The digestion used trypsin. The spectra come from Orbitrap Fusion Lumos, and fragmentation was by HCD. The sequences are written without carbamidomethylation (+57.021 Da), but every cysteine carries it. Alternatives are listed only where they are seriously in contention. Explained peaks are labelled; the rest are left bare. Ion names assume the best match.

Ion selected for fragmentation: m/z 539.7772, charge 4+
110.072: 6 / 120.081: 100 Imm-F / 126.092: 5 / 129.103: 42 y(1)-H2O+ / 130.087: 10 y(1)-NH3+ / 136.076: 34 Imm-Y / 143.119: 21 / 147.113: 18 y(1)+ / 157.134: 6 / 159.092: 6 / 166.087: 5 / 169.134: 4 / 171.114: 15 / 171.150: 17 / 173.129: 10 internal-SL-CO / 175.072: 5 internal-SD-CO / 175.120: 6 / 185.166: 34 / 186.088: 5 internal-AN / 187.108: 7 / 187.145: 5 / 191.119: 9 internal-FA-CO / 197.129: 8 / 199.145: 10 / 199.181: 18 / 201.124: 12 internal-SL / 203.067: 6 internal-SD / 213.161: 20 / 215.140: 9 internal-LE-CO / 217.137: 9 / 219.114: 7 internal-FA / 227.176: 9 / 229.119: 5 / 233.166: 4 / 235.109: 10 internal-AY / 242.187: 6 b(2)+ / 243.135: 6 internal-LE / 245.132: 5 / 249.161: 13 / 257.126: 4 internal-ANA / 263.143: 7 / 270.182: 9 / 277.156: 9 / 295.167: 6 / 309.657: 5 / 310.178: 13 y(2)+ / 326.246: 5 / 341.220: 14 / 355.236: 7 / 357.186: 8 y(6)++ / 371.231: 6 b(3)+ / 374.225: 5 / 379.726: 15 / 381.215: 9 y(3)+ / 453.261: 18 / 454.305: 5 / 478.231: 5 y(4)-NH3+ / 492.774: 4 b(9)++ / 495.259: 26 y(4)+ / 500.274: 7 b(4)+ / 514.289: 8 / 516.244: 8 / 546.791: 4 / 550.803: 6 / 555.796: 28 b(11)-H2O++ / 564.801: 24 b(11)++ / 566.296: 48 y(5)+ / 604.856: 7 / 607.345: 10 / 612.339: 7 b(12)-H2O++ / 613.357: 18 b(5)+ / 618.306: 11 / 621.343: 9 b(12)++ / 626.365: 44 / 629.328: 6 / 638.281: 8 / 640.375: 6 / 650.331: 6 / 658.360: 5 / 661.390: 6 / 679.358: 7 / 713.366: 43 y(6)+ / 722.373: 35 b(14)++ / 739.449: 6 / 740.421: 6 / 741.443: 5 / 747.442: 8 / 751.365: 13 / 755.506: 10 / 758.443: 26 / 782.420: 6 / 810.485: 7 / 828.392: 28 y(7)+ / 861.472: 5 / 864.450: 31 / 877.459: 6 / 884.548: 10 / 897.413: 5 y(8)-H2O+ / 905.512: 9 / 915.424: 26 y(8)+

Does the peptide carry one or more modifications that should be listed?
No, nothing to report.

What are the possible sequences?
- KLEELKGADGSLSDFANAYK (99%)
Apparently also in the isolation window: IVILDDNFK [z=2] - b(2)+ 213.161, b(3)+ 326.246, y(5)+ 638.281, y(6)+ 751.365, y(7)+ 864.450